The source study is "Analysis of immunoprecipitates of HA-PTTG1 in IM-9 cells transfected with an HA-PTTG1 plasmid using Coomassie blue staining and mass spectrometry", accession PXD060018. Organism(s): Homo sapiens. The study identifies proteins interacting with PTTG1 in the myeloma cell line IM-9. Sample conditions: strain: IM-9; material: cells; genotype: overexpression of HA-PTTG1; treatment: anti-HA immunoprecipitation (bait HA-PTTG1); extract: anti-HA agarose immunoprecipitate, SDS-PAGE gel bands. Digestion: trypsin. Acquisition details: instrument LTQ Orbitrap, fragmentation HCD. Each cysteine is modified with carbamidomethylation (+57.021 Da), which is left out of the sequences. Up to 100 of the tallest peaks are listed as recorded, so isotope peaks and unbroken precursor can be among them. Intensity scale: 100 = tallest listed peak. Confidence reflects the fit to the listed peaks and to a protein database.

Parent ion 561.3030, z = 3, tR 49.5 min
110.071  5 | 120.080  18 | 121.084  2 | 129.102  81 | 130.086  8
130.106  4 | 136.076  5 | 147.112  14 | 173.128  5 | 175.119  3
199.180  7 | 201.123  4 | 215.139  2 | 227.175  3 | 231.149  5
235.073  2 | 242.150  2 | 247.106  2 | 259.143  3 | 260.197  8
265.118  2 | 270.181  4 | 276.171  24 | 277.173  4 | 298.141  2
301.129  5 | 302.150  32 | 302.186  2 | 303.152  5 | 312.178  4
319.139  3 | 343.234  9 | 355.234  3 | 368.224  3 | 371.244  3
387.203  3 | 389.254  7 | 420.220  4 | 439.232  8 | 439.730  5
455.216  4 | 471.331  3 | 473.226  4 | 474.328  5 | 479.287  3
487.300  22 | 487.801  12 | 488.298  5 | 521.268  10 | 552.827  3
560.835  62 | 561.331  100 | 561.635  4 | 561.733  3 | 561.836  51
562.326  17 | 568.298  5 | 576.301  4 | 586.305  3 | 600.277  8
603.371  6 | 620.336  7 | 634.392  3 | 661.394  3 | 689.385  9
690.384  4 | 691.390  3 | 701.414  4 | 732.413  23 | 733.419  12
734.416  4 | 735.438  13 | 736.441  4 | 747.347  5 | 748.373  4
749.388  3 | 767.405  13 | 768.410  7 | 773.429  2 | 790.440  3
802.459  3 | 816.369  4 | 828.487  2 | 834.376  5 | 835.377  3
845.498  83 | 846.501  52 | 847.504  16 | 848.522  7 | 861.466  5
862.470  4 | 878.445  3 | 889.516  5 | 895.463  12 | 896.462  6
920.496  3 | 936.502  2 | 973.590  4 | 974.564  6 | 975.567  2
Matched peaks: 147.112 y1, 343.234 y3, 471.331 y4, 634.392 y5, 735.438 y6, 368.224 y6^2, 848.522 y7, 301.129 b2, 600.277 b5, 747.347 b6, 834.376 b7, 129.102 y1-H2O, 130.086 y1-NH3, 816.369 b7-H2O, 110.071 imm H, 120.080 imm F, 136.076 imm Y, 121.084 imm F M+1, 130.106 y1-H2O M+1, 736.441 y6 M+1, 835.377 b7 M+1
Rank 1: HYLGEFSITYKPVK - confident, 99%
Elemental formula: C81H120N18O21
Monoisotopic mass: 1680.8875 Da
Error: -0.2 ppm
Intensity explained: 21%
Protein match: Small ribosomal subunit protein uS19 (RPS15, P62841)
Position in protein: 114-127
Specificity: one end was not made by the enzyme